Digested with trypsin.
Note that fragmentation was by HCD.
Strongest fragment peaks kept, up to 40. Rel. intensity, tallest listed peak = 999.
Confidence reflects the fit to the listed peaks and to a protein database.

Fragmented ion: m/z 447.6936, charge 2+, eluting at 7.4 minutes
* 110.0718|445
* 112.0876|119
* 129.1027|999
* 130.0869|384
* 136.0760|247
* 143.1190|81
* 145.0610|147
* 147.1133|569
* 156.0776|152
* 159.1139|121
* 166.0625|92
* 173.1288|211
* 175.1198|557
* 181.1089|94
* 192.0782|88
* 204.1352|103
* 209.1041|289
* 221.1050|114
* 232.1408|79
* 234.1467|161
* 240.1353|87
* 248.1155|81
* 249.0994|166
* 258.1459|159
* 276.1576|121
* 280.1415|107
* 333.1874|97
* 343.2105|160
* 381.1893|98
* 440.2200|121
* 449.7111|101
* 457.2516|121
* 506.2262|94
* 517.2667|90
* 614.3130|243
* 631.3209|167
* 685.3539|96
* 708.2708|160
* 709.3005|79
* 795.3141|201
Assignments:
m/z 175.1198: y1+ +R
m/z 506.2262: y4+ +ESD
m/z 708.2708: y6+ +SD
m/z 795.3141: y7+ +S
m/z 159.1139: a2+
m/z 112.0876: R-NH3 immonium
Proposed sequence: VSSDESDR (probable)
Formula: C33H55N11O18; Calculated monoisotopic mass: 893.3727 Da; Precursor mass error: -0.0 ppm; Intensity explained: 16%; Neutral mass: 893.373 Da